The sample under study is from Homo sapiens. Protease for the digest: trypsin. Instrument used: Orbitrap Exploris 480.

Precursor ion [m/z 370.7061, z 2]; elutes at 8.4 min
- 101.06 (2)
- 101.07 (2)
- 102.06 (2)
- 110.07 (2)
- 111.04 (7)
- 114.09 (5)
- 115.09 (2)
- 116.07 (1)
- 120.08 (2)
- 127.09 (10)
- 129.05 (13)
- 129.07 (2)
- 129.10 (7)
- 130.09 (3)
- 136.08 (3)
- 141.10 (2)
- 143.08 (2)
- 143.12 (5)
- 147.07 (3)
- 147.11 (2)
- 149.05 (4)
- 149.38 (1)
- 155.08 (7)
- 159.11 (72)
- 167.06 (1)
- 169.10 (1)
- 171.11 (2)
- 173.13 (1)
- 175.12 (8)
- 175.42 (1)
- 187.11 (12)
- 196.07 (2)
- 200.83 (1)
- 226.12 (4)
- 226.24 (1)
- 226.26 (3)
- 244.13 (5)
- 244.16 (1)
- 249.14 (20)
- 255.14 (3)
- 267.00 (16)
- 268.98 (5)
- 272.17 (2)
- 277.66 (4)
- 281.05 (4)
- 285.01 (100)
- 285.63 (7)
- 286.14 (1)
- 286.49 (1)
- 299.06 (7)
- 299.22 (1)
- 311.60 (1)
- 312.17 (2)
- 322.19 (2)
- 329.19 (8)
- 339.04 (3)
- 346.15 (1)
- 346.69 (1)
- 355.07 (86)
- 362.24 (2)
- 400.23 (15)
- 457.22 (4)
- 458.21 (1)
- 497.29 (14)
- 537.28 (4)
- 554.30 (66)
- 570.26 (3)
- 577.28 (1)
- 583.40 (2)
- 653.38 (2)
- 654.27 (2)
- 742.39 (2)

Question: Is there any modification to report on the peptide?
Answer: Negative.

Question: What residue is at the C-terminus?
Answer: The residue is arginine (R).

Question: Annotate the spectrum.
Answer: y1 +R at 175.12, y2 +P at 272.17, y3 +G at 329.19, y4 +A at 400.23, y5 +P at 497.29, y5++ at 249.14, y6 +G at 554.30, y6++ at 277.66, y7 +V at 653.38, b2 +SV at 187.11, b3 +G at 244.13, y2-NH3 at 255.14, y3-NH3 at 312.17, y6-NH3 at 537.28, b2-H2O at 169.10, b3-H2O at 226.12, a2 at 159.11, internal-AG-CO at 101.07, internal-GP-CO at 127.09, internal-AG at 129.07, internal-GP at 155.08

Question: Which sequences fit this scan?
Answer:
#1 SVGPAGPR, 99%

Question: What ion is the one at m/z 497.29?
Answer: m/z 497.29 is due to y5, that is, the last 5 residues (PAGPR), charge 1+.

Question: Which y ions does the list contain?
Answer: y1, y2, y3, y4, y5, y6 and y7.